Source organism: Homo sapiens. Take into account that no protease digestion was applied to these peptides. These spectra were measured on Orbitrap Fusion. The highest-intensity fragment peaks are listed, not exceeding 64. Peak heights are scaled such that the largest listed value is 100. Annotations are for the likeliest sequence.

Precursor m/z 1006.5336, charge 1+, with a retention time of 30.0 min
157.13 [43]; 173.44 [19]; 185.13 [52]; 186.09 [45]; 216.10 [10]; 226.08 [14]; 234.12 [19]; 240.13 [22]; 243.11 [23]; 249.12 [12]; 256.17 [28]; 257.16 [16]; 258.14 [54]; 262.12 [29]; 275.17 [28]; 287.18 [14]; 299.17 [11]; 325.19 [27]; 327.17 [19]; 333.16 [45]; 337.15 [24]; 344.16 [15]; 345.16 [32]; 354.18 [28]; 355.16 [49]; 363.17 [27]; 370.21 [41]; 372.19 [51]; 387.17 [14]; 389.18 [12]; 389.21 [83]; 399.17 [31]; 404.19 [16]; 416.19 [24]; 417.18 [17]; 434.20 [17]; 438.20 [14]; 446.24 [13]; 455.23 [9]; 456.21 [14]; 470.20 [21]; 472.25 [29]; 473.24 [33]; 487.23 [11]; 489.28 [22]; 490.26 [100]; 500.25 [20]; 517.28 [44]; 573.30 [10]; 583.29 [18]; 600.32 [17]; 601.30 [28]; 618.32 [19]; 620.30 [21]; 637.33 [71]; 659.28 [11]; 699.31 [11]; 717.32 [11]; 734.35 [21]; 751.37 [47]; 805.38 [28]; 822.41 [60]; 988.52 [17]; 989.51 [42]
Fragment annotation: 275.17 y2, 389.21 y3, 490.26 y4, 637.33 y5, 751.37 y6, 822.41 y7, 185.13 b2, 256.17 b3, 370.21 b4, 517.28 b5, 618.32 b6, 257.16 y2-18, 472.25 y4-18, 473.24 y4-17, 620.30 y5-17, 734.35 y6-17, 805.38 y7-17, 500.25 b5-17, 600.32 b6-18, 601.30 b6-17, 157.13 a2, 489.28 a5, 988.52 parent-18, 989.51 parent-17, 186.09 internal AN, 216.10 internal TN, 234.12 internal NF-28, 243.11 internal NQ, 249.12 internal FT, 262.12 internal NF, 299.17 internal IAN, 333.16 internal ANF, 344.16 internal TNQ, 345.16 internal NFT-18, 363.17 internal NFT, 434.20 internal ANFT, 446.24 internal IANF
Match: AIANFTNQK
Posterior probability: 99%
Lower-ranked matches: none in contention
Modified residues: none; Formula: C44H71N13O14; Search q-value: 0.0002; Measured neutral mass: 1005.526 Da; Order taken from the database: A1-I2, Q8-K9